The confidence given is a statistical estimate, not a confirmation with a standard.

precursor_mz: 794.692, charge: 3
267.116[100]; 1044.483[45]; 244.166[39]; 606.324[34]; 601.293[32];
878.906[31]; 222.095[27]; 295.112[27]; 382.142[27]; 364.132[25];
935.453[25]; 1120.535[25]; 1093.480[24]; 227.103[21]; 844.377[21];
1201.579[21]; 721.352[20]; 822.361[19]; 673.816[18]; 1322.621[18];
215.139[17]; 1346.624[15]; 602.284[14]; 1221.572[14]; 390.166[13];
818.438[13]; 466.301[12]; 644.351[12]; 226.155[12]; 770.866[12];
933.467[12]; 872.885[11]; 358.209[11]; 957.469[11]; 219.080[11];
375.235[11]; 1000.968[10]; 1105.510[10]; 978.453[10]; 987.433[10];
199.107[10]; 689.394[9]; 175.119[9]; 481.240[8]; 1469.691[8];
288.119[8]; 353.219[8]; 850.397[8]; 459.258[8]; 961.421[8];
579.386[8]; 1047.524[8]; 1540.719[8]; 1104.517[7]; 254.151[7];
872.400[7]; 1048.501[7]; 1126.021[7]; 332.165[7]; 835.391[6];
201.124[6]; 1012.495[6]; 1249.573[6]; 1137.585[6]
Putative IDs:
1. MYSMLSEAFTKDQEN[Deamidated]FTNPK, probability 0.99
PTMs: deamidation on N15
Elemental formula: C104H156N24O36S2
Matched intensity: 59%
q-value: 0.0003
Measured neutral mass: 2381.054 Da
Marked peaks: 244.17 [y2+] | 358.21 [y3+] | 459.26 [y4+] | 606.32 [y5+] | 721.35 [y6+] | 850.40 [y7+] | 978.45 [y8+] | 1093.48 [y9+] | 1221.57 [y10+] | 1322.62 [y11+] | 1469.69 [y12+] | 1540.72 [y13+] | 770.87 [y13++] | 835.39 [y14++] | 878.91 [y15++] | 935.45 [y16++] | 1000.97 [y17++] | 1044.48 [y18++] | 1126.02 [y19++] | 295.11 [b2+] | 382.14 [b3+] | 226.16 [y2-H2O+] | 961.42 [y8-NH3+] | 602.28 [y10-H2O++] | 364.13 [b3-H2O+] | 822.36 [b14-H2O++] | 267.12 [a2+] | 201.12 [int. LS] | 219.08 [int. SM] | 288.12 [int. SEA] | 332.17 [int. SML]

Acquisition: Sample source (organism): Maribacter sp. MAR_2009_72. Experimental condition: strain: MAR_2009_72 (DSM 29384); material: cells; medium: HaHa_100V with 0.3 g/L casamino acids; treatment: galactose; dose: 2 g/L; time: harvest at OD600 0.25. Enzyme: trypsin. Acquisition: HCD on Q Exactive HF.